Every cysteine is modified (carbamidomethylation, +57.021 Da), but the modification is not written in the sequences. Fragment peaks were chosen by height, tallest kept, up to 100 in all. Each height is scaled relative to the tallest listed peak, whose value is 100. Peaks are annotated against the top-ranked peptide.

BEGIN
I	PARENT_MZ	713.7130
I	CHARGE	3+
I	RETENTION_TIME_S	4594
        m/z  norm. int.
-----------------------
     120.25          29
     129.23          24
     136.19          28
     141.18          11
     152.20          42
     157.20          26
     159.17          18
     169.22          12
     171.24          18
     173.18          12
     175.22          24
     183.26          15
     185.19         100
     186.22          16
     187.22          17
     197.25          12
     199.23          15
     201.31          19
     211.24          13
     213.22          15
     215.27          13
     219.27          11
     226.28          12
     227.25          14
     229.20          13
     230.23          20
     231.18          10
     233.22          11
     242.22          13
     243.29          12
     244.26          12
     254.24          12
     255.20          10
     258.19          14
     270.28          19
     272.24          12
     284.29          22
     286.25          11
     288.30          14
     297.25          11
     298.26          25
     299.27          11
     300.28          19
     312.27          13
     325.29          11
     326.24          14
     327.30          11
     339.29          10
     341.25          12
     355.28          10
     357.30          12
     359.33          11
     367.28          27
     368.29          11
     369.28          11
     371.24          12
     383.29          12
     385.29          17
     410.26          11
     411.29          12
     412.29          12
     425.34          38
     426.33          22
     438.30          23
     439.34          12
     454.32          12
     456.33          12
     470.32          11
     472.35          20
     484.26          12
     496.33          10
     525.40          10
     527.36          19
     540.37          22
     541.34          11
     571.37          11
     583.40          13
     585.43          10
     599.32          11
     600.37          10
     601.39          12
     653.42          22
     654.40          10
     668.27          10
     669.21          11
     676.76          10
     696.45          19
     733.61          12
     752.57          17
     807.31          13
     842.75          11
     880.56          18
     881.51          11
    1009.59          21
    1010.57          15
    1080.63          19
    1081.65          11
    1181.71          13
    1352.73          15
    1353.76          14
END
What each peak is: y1 +R at 175.22; y2 +L at 288.30; y3 +H at 425.34; y4 +D at 540.37; y5 +I at 653.42; y6 +V at 752.57; y7 +Q at 880.56; y8 +E at 1009.59; y9 +A at 1080.63; y10 +T at 1181.71; y12 +GN at 1352.73; y13++ +L at 733.61; y15++ +AF at 842.75; b2 +(+26)-TG at 185.19; b3 +I at 298.26; b4 +S at 385.29; b5 +A at 456.33; b6 +A at 527.36; b4-H2O at 367.28; b5-H2O at 438.30; a4 at 357.30; a2 or y1-H2O at 157.20; a3 or y2-H2O at 270.28; Imm-F at 120.25; y4 iso1 at 541.34; y5 iso1 at 654.40; y7 iso1 at 881.51; y8 iso1 at 1010.57; y9 iso1 at 1081.65; y12 iso1 at 1353.76
Interpretation: (+26)-TGISAAFLGNTAEQVIDHLR
Match confidence: 70%
Not ruled out: none

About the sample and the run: The sample was sourced from Escherichia coli. Conditions of this sample: material: cell pellet; medium: Mueller-Hinton II broth; time: overnight culture. Cleaved with trypsin. Fragmentation by HCD; spectra measured on Orbitrap Fusion Lumos. Low-resolution MS/MS; allow 0.5 m/z on fragment masses.